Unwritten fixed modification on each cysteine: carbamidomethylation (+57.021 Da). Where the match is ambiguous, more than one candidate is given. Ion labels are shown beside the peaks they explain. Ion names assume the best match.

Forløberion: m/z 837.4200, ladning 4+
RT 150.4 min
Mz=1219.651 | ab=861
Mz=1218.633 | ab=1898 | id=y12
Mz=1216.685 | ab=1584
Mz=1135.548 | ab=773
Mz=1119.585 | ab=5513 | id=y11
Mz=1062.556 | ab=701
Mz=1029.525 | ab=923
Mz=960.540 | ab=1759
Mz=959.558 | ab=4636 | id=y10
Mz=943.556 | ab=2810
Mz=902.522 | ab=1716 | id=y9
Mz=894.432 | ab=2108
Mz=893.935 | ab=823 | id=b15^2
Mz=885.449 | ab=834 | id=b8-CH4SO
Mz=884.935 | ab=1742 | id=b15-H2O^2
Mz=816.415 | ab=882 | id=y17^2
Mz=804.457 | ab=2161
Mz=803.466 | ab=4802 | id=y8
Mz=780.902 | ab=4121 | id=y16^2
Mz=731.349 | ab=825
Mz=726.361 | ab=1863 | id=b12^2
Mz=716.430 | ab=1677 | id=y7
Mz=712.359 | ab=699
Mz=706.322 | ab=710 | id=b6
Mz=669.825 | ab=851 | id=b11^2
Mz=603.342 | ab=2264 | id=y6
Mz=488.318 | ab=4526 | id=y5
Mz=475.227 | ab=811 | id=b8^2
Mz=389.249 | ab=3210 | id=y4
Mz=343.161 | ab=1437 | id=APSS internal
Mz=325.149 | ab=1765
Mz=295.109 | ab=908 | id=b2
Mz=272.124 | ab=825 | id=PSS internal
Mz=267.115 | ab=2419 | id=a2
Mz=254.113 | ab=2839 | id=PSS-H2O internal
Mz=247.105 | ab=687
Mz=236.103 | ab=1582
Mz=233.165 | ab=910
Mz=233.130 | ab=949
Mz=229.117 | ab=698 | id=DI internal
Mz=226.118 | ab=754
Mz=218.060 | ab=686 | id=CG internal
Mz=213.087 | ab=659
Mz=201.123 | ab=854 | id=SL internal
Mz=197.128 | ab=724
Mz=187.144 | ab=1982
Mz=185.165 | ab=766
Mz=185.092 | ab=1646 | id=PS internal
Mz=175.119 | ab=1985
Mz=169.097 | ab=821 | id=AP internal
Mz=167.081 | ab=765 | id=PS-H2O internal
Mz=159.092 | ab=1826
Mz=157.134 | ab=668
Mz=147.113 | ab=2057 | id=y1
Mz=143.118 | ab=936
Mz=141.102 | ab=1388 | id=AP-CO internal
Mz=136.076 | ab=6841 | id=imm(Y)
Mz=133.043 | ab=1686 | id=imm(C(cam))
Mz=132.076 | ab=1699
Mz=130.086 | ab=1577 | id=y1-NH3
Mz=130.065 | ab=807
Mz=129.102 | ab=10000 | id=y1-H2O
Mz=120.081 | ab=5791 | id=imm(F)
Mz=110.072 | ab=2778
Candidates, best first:
1. M(+15.99)FKGPEKDIEFIYTAPSSAVCGVSLDVGGKK: 99%
Mods: oxidation on M1
Molecular formula: C149H236N36O47S2
Order not fixed by the main ion series: M1-F2, K3-E6, K7-D8, I9-F11, Y13-T14, P16-A19, G28-K30

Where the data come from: Organism(s): Homo sapiens. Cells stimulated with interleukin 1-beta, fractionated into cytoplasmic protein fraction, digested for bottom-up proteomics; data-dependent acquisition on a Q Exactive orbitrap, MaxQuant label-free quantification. Recorded for this sample: material: primary fibroblasts; treatment: interleukin 1-beta; extract: cytoplasmic fraction; method: Q Exactive, data-dependent, label-free. Protease for the digest: trypsin. Fragmentation mode: HCD.